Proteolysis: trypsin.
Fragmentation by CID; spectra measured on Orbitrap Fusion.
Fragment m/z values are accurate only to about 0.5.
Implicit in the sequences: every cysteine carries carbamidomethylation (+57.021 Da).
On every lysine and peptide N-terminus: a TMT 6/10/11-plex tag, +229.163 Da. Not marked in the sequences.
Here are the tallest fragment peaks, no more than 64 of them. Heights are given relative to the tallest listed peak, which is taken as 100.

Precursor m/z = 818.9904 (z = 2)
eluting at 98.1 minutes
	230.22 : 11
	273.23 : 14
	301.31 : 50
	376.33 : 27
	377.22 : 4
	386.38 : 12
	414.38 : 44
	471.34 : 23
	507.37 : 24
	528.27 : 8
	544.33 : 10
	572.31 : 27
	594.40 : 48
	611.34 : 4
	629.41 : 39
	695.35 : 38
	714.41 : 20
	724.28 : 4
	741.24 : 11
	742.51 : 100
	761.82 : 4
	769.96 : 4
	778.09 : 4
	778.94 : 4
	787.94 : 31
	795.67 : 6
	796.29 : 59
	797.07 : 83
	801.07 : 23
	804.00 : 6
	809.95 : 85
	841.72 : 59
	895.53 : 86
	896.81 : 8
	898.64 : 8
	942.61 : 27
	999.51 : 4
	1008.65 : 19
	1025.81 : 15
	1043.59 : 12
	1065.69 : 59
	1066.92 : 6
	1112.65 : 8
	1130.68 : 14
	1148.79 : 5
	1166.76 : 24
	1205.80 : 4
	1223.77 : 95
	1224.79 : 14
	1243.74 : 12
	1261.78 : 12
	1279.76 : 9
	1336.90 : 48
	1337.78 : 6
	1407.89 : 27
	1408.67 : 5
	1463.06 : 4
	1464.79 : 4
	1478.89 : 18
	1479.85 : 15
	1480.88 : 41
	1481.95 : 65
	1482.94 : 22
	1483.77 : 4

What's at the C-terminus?
K, that is, lysine.

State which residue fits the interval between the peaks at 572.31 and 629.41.
A residue mass of 57.02, that of glycine (G), matches the observed gap of 57.10.

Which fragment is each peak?
* 376.33 = y1 +K
* 507.37 = y2 +M
* 594.40 = y3 +S
* 695.35 = y4 +T
* 796.29 = y5 +T
* 895.53 = y6 +V
* 1008.65 = y7 +I
* 1065.69 = y8 +G
* 1166.76 = y9 +T
* 1223.77 = y10 +G
* 1336.90 = y11 +I
* 301.31 = b1 +A
* 414.38 = b2 +I
* 471.34 = b3 +G
* 572.31 = b4 +T
* 629.41 = b5 +G
* 742.51 = b6 +I
* 841.72 = b7 +V
* 942.61 = b8 +T
* 1043.59 = b9 +T
* 1130.68 = b10 +S
* 1261.78 = b11 +M
* 1148.79 = y9-H2O
* 1205.80 = y10-H2O
* 611.34 = b5-H2O
* 1025.81 = b9-H2O
* 1112.65 = b10-H2O
* 1243.74 = b11-H2O
* 273.23 = a1
* 386.38 = a2
* 544.33 = a4
* 809.95 = parent-H2O(2+)
* 377.22 = y1 M+1
* 1224.79 = y10 M+1
* 1337.78 = y11 M+1

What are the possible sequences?
AIGTGIVTTSMK
Match probability: 0.99
Other possibilities: none in contention

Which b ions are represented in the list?
b1, b2, b3, b4, b5, b6, b7, b8, b9, b10 and b11.

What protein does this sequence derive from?
Selenide (PAPYR_6069, A0ABQ8UND8), residues 215 to 226.

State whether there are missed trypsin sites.
No site was missed.